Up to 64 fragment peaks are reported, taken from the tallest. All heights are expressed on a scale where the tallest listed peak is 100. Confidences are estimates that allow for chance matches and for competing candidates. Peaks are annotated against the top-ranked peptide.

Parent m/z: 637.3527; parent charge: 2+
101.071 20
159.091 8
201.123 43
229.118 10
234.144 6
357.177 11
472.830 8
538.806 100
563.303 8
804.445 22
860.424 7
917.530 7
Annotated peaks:
- 234.144: y2 +SK
- 563.303: y5 +DTI
- 804.445: y7 +LQ
- 917.530: y8 +L
- 229.118: b2 +DI
- 357.177: b3 +Q
- 201.123: a2
- 101.071: imm(Q)
ID: DIQLLQDTISK (confidence 99%)
Mods: none; Theoretical neutral mass: 1272.6925 Da; Matched intensity: 51%; Cleavages seen: 5 of 10; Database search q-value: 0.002; Species: Xenopus laevis; Measured neutral mass: 1272.691 Da; Order not fixed by the main ion series: D1-I2, L5-Q6, D7-I9, S10-K11

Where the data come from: This sample is of Xenopus laevis origin. The study asks which phosphatase dephosphorylates Arpp19 at serine 109 to release Xenopus oocytes from prophase arrest in response to progesterone, and identifies PP2A-B55δ. Proteomic analysis by LC-MS/MS was used in support of this work. The proteins had been digested by trypsin. Measured on Q Exactive Plus.